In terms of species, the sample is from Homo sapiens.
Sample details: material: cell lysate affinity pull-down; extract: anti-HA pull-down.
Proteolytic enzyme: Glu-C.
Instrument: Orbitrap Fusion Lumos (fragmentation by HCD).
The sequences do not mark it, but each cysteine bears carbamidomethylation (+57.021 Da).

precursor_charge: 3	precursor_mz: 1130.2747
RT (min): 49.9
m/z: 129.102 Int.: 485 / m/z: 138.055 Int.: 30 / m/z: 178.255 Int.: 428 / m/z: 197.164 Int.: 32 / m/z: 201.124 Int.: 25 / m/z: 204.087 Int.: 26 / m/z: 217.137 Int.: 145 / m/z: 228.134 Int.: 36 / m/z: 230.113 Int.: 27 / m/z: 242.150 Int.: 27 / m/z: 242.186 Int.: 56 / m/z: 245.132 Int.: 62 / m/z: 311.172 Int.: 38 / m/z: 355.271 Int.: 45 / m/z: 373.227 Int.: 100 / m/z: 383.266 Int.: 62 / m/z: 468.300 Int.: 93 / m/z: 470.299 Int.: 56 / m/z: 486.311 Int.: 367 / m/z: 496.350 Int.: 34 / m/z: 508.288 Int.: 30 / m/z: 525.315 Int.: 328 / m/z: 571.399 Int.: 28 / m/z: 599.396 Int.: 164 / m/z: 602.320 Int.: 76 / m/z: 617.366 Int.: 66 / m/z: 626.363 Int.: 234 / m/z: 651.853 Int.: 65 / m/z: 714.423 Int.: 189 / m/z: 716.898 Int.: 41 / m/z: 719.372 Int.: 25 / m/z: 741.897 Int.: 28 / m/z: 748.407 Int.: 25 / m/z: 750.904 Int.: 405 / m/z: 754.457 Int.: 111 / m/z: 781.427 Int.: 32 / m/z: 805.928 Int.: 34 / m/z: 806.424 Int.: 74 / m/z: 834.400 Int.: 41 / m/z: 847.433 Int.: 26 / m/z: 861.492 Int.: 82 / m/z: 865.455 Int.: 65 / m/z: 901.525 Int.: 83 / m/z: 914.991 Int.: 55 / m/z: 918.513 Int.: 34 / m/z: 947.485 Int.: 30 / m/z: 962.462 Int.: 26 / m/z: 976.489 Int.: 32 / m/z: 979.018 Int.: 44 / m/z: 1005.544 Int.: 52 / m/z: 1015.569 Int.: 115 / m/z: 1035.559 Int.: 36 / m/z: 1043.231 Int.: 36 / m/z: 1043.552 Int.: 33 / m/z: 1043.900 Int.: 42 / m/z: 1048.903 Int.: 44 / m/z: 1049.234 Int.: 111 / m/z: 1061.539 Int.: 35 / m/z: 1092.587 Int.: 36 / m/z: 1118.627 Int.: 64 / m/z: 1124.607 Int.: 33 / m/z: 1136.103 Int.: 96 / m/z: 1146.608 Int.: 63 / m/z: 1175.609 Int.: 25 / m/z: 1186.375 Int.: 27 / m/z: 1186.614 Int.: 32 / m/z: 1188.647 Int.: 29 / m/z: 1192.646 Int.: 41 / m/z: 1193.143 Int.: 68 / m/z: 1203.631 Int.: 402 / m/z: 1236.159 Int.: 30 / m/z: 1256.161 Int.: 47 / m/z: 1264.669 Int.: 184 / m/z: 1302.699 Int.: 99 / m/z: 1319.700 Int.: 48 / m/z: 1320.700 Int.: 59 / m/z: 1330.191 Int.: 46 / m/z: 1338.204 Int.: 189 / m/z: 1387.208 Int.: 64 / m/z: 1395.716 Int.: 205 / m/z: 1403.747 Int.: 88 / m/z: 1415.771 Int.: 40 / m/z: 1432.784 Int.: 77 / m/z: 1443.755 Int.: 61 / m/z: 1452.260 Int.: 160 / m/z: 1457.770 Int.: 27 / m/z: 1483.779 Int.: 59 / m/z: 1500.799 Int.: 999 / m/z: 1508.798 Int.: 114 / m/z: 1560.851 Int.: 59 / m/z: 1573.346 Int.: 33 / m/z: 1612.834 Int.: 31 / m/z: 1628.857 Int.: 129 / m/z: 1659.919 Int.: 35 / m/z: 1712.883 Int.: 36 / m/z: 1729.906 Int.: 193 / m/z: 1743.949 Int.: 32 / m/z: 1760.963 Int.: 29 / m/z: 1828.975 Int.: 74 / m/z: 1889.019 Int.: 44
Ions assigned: y14 1500.80, y14²⁺ 750.90, y11 1203.63, b4 486.31, y5 525.32, y6 626.36, y26²⁺ 1395.72, y16 1729.91, y25²⁺ 1338.20, b6 714.42, y24²⁺ 1264.67, b5 599.40, y27²⁺ 1452.26, a2 217.14, y15 1628.86, y9 1015.57, y28²⁺ 1508.80, y29³⁺+i 1049.23, y7 754.46, b3 373.23, y12 1302.70, y21²⁺ 1136.10, b4-H2O 468.30, y13 1403.75, y8 901.53, b7 861.49, b13 1432.78, y11²⁺ 602.32, y15-NH3²⁺ 806.42, y17 1828.98, y22²⁺+i 1193.14, y12²⁺ 651.85, y16²⁺ 865.46, b10 1118.63, y26-NH3²⁺ 1387.21, y10 1146.61, b2 245.13, y27-NH3²⁺ 1443.76, y14-NH3 1483.78, b12+i 1320.70, b14 1560.85, int(LK) 242.19, int(KLLD) 470.30, y17²⁺ 914.99, b9 1005.54, b12 1319.70, y24-NH3²⁺ 1256.16, int(LKL) 355.27, y18²⁺ 979.02, y29³⁺ 1048.90, b17 1889.02, b13²⁺ 716.90, y22²⁺ 1192.65, b13-NH3 1415.77, y19²⁺ 1035.56, y16-NH3 1712.88, int(NL) 228.13, y20²⁺ 1092.59, b15 1659.92, y15-H2O²⁺ 805.93, b8 918.51, precursor-NH3³⁺ 1124.61, y11-NH3 1186.61, b16-NH3 1743.95, y23²⁺ 1236.16, y9²⁺ 508.29, b16 1760.96, y14-H2O²⁺ 741.90, a5 571.40, int(TQ) 230.11, int(LQ) 242.15, int(SL) 201.12
Assignment: MLKLLDFGSLSNLQVTQPTVGMNFKTPRGPV, high
Modified residues: none
Elemental formula: C152H250N40O43S2
Monoisotopic mass: 3387.8047 Da
Explained intensity: 81%
Protein match: Small ribosomal subunit protein eS17 (RPS17, P08708)
Organism: Homo sapiens
Neutral mass: 3387.802 Da
Stretches of unproven order: M1-L2, P27-V31